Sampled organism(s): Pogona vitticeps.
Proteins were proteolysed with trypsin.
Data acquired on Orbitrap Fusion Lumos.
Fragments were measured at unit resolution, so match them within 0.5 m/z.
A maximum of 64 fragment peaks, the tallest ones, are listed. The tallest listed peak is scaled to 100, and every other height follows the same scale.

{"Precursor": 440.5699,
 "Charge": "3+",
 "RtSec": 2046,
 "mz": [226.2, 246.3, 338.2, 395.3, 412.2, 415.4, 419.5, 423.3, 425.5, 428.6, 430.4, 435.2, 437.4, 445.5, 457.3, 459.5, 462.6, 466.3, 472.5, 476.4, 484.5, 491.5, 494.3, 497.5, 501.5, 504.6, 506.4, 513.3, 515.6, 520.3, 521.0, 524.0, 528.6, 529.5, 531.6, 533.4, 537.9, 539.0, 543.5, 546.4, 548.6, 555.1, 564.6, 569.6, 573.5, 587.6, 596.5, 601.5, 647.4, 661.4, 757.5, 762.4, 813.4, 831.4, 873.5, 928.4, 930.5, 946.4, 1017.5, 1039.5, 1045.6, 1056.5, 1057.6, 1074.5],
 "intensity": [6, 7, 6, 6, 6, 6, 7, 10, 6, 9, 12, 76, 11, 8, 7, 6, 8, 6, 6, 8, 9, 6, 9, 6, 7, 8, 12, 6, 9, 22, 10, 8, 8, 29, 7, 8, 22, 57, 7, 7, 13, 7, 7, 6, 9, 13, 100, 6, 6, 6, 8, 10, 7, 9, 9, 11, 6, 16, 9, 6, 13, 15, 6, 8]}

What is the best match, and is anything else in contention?
* KDYRPETPSVK (prob. 0.99)

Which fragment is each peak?
226.2	b2-H2O
246.3	y2
395.3	b6^2
412.2	y4-H2O
430.4	y4
457.3	y8^2
494.3	b8^2
513.3	y5-H2O
537.9	b9^2
539.0	y9^2
587.6	b10^2 or y10-H2O^2
596.5	y10^2
757.5	y7
1056.5	b9-H2O
1057.6	b9-H2O 13C
1074.5	b9